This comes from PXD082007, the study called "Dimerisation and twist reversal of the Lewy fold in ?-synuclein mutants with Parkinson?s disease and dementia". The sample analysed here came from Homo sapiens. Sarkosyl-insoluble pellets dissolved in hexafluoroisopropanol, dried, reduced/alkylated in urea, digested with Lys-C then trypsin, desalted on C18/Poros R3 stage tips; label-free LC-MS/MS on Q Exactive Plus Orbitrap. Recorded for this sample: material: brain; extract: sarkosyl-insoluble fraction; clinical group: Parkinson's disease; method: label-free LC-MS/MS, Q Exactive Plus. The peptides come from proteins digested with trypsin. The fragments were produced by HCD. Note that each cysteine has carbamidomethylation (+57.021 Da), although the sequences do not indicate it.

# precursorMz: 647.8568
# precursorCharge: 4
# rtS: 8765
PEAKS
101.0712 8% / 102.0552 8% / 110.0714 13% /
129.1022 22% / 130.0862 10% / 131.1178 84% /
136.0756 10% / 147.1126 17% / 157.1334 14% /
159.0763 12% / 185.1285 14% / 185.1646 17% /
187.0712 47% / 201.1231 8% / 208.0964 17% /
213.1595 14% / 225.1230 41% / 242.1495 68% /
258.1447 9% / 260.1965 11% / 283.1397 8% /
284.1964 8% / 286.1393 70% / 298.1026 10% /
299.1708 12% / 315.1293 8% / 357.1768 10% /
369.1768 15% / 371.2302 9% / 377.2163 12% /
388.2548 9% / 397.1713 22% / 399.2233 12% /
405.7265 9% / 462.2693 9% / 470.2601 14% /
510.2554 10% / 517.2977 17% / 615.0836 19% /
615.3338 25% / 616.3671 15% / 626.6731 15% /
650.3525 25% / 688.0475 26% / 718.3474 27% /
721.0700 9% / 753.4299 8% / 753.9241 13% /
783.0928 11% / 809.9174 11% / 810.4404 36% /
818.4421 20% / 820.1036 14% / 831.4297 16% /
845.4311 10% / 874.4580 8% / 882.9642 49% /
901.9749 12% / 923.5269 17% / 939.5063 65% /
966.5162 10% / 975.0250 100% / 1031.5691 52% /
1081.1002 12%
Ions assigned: y1 +K at 147.1126, y2 +L at 260.1965, y3 +Q at 388.2548, y4 +E at 517.2977, y5 +V at 616.3671, y6 +H at 753.4299, y6++ at 377.2163, y7 +G at 810.4404, y7++ at 405.7265, y8 +L at 923.5269, y8++ at 462.2693, y13++ at 753.9241, y14++ +E at 818.4421, y15++ +E at 882.9642, y16++ +L at 939.5063, y16+++ at 626.6731, y17++ +A at 975.0250, y17+++ at 650.3525, y18++ +L at 1031.5691, y18+++ at 688.0475, y19++ +V at 1081.1002, y19+++ at 721.0700, y21+++ +GE at 783.0928, b2 +LQ at 242.1495, b3 +G at 299.1708, y1-H2O at 129.1022, y1-NH3 at 130.0862, y3-NH3 at 371.2302, y15-NH3++ at 874.4580, y17-NH3++ at 966.5162, b2-NH3 at 225.1230, b5-NH3 at 510.2554, internal LA-CO at 157.1334, internal GE-CO at 159.0763, internal LA at 185.1285, internal VL-CO at 185.1646, internal GE at 187.0712, internal VL at 213.1595, internal VLA at 284.1964, internal GEV at 286.1393, internal QGE at 315.1293, internal VEQ at 357.1768, internal GEVL at 399.2233, internal VEQL at 470.2601, immonium Q at 101.0712, immonium E at 102.0552, immonium H at 110.0714
Call: LQGEVLALEEERAQVLGHVEQLK (very high, 99%)
Mods: none | Calculated monoisotopic mass: 2587.3970 Da | Precursor error: +0.4 ppm | Backbone bonds with an ion: 17 of 22 | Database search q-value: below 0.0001 | Measured neutral mass: 2587.398 Da